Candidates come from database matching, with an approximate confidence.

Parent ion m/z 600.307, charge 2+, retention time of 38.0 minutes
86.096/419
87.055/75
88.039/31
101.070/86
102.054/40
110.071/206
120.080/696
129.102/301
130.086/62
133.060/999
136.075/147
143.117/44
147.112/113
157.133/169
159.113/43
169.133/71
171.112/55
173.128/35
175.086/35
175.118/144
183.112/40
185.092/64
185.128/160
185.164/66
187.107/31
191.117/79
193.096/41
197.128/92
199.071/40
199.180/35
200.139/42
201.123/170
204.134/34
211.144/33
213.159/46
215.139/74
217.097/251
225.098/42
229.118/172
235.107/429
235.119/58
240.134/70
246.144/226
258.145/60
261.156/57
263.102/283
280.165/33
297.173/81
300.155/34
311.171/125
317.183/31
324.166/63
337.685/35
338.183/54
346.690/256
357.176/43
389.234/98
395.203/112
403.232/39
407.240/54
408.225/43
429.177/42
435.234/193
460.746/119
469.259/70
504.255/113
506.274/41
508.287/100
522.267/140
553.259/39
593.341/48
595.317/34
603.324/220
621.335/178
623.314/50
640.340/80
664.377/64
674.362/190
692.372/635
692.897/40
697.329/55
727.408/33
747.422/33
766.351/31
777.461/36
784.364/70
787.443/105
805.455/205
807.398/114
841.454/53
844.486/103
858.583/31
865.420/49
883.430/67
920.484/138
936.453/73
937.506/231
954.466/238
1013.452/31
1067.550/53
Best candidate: FDPSIHSVALN (confidence 0.99)
Mods: none; Monoisotopic mass: 1198.5982 Da; Intensity explained: 57%; Cleavages seen: 7 of 10; Specificity: one end was not made by the enzyme
Matched peaks: 133.060 [y1] | 120.080 [immonium F] | 235.107 [a2] | 86.096 [immonium L/I] | 263.102 [b2] | 954.466 [b9] | 937.506 [y9] | 246.144 [y2] | 110.071 [immonium H] | 435.234 [int. PSIH] | 621.335 [int. PSIHSV] | 229.118 [y2-NH3] | 201.123 [int. SI] | 157.133 [int. AL-CO] | 185.128 [int. AL] | 522.267 [int. PSIHS] | 920.484 [y9-NH3] | 460.746 [y9-NH3^2] | 395.203 [int. HSVA] | 640.340 [y6] | 87.055 [immonium N] | 936.453 [b9-H2O] | 784.364 [b7] | 469.259 [y9^2] | 240.134 [int. SVA-H2O] | 883.430 [b8] | 185.092 [int. PS] | 324.166 [int. HSV] | 258.145 [int. SVA] | 171.112 [int. VA] | 697.329 [b6] | 338.183 [int. SIH] | 1067.550 [b10] | 623.314 [y6-NH3] | 865.420 [b8-H2O] | 143.117 [int. VA-CO] | 159.113 [int. SV-CO] | 225.098 [int. HS] | 429.177 [b4-H2O] | 183.112 [int. SI-H2O] | 173.128 [int. SI-CO] | 300.155 [y3-NH3] | 88.039 [immonium D] | 317.183 [y3] | 766.351 [b7-H2O] | 187.107 [int. SV]

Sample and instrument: The sample material stems from Prevotella intermedia ATCC 25611 = DSM 20706. Sample conditions: strain: ATCC 25611; medium: brain-heart infusion and tryptic soy broth with hemin, vitamin K and cysteine; time: 24 h growth. Protease used: trypsin. Instrument used: Orbitrap Fusion Lumos.